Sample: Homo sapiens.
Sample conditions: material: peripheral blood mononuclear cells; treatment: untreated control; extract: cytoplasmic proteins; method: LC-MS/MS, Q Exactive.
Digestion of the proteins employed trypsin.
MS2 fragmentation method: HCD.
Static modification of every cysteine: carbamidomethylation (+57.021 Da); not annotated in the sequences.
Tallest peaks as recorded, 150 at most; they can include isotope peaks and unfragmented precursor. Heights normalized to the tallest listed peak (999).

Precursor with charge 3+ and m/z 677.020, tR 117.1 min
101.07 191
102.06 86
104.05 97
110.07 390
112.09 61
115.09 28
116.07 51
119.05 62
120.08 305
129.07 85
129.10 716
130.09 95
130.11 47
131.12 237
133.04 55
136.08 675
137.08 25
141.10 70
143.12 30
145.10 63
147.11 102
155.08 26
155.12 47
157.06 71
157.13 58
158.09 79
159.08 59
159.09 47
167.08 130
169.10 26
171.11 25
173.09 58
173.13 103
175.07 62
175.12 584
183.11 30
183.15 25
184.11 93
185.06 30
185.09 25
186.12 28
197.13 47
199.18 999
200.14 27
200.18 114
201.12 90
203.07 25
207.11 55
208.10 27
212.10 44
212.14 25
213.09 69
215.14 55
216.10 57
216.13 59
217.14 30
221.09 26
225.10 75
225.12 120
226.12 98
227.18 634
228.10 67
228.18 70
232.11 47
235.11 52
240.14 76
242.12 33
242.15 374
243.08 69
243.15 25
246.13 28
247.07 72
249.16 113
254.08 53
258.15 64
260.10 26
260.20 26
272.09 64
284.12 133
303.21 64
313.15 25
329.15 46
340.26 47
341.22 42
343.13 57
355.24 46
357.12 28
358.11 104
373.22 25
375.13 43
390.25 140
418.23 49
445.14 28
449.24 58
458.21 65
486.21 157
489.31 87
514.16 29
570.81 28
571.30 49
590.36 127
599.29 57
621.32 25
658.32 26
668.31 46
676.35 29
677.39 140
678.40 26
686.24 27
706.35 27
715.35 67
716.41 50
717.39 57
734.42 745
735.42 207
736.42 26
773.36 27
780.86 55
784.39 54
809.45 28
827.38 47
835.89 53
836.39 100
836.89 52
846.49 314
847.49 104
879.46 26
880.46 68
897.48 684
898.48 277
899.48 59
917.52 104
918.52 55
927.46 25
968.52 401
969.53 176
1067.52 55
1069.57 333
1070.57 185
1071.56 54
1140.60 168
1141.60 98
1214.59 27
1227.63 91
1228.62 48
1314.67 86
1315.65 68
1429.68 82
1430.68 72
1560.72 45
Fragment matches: 101.07 Q immonium, 104.05 M immonium, 112.09 R-17 immonium, 136.08 Y immonium, 137.08 Y immonium M+1, 145.10 int AT-28, 155.08 int AT-18, 157.06 int SS-18, 158.09 y1-17, 159.08 int SA, 173.09 int AT, 173.13 int TV-28, 175.07 int SS, 175.12 y1, 183.11 int TV-18, 185.06 int DS-18, 199.18 a2, 200.18 a2 M+1, 201.12 int TV, 203.07 int DS, 207.11 int AY-28, 216.13 int SK, 221.09 int YG, 227.18 b2, 228.18 b2 M+1, 232.11 int QM-28, 235.11 int AY, 242.15 int LQ, 243.15 int LQ M+1, 247.07 int MD, 260.10 int QM, 303.21 y2, 340.26 b3, 355.24 int LLQ, 373.22 y3-17, 375.13 int QMD, 390.25 y3, 449.24 y8(2+), 489.31 y4, 570.81 y11(2+), 590.36 y5, 706.35 y14-18(2+), 715.35 y14(2+), 716.41 y7-18, 717.39 y7-17, 734.42 y7, 735.42 y7 M+1, 736.42 y7 M+2, 780.86 y15(2+), 784.39 b7-17, 835.89 y16-18(2+), 836.39 y16-17(2+), 836.89 y16-17(2+) M+1, 879.46 y8-18, 880.46 y8-18 M+1, 897.48 y8, 898.48 y8 M+1, 899.48 y8 M+2, 968.52 y9, 969.53 y9 M+1, 1069.57 y10, 1070.57 y10 M+1, 1140.60 y11, 1141.60 y11 M+1, 1227.63 y12, 1228.62 y12 M+1, 1314.67 y13
Match: LLLQMDSSATAYGSTVSKR picked at isotope +1
Match probability: 0.90
Measured neutral mass: 2028.038 Da (M+1 peak)